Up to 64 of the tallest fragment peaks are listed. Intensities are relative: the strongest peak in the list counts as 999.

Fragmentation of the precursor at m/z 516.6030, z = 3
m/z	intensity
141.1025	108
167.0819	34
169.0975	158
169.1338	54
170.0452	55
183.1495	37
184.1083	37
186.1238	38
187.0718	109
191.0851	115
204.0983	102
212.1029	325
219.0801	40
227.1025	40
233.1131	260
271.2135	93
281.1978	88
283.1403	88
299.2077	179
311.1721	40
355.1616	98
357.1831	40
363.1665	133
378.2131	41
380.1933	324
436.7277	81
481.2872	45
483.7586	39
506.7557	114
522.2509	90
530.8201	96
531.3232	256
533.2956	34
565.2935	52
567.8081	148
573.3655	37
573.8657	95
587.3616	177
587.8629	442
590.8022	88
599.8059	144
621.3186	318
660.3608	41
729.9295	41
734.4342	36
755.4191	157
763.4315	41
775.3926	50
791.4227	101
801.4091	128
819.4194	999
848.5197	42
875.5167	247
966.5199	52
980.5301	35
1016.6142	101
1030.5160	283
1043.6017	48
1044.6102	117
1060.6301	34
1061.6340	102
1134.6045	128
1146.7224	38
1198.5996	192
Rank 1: M(ox)AFRVPTPNVSVVD
Conf.: 0.99
Calculated mass: 1546.7814 Da; Precursor error: +3.7 ppm
Peak identities: 819.42 b7, 621.32 b5, 1030.52 b9, 233.11 y2, 1198.60 b11-H2O, 755.42 b7-CH4SO, 599.81 b11-H2O^2+, 801.41 b7-H2O, 191.09 a2, 506.76 b9-H2O^2+, 791.42 a7, 522.25 b4, 966.52 b9-CH4SO, 565.29 b10^2+, 311.17 internal PNV, 219.08 b2

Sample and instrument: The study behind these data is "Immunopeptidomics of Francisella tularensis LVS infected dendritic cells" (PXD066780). The study identifies MHC class II peptides from Francisella tularensis presented by mouse bone marrow-derived dendritic cells infected with the LVS strain or its dsbA deletion mutant, with lipopolysaccharide-stimulated uninfected cells as controls. It also compares the proteomes of in vitro cultured LVS and LVS dsbA mutant bacteria by label-free quantitation. No protease step here; the peptides were measured undigested. MS used: Q Exactive.